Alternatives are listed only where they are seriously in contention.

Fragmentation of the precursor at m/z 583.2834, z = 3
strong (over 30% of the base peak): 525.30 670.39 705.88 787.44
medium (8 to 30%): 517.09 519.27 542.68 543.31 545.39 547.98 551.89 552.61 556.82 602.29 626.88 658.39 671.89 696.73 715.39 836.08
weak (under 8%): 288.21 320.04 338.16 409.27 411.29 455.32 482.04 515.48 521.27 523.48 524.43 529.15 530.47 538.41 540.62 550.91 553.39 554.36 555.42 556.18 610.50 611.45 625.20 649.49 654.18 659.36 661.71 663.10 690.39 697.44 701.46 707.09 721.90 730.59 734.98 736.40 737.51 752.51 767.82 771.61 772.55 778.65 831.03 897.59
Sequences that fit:
1. SSYASQH[Carbamidomethyl]SQLGQELR (0.65)
Measured neutral mass: 1746.828 Da
Fragment assignments:
288.21	y2 +LR
545.39	y4 +QE
715.39	y6 +LG
626.88	y10(2+)
670.39	y11(2+) +S
705.88	y12(2+) +A
525.30	y13(3+) +Y
831.03	y14(2+) +S
338.16	b3 +SSY
409.27	b4 +A
517.09	b9(2+)
602.29	y5 or b11(2+)
787.44	y13(2+) or b14(2+)

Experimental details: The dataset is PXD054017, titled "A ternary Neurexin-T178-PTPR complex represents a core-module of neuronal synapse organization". Species listed for the study: Mus musculus and Rattus norvegicus. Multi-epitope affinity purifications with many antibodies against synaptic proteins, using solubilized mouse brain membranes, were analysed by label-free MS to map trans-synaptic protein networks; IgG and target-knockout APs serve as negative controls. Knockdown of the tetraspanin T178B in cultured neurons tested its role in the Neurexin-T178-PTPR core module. The sample: material: brain membrane fraction; treatment: affinity purification with anti-RTN4R; method: Orbitrap Elite, CID top10. The peptides come from proteins digested with trypsin. MS2 resolution: low (0.5 m/z tolerance).